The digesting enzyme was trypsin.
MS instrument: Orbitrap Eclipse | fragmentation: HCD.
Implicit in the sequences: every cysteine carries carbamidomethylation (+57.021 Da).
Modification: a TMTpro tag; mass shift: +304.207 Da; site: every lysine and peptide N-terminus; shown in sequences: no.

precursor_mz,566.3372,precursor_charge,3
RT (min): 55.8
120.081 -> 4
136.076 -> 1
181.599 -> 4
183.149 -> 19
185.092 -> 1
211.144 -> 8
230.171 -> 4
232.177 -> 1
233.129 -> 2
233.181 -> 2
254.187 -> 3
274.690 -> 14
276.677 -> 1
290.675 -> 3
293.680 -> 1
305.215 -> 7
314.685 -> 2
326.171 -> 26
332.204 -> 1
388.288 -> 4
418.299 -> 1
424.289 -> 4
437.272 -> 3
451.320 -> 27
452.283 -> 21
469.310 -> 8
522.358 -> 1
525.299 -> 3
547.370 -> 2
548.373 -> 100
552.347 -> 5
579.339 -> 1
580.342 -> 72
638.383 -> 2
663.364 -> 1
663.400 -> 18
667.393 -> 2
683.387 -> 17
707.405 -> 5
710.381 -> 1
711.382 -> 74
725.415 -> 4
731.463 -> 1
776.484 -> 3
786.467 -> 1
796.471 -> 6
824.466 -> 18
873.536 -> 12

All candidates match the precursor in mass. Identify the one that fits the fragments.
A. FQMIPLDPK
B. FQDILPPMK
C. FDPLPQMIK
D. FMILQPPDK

FQMIPLDPK, candidate A. Ion types: b and y; matched: 12 for A, 3 for B, 2 for C and 4 for D.

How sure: firm
Assigned peaks:
- 548.373: y2
- 711.382: b3
- 580.342: b2
- 451.320: y1
- 326.171: internal PLD
- 452.283: b1
- 183.149: internal IP-CO
- 824.466: b4
- 663.400: y3
- 683.387: a3
- 274.690: y2^2
- 873.536: y5
- 211.144: internal IP
- 305.215: intact tag
- 796.471: a4
- 552.347: a2
- 120.081: immonium F
- 424.289: a1
- 776.484: y4
- 437.272: y5^2
- 332.204: y3^2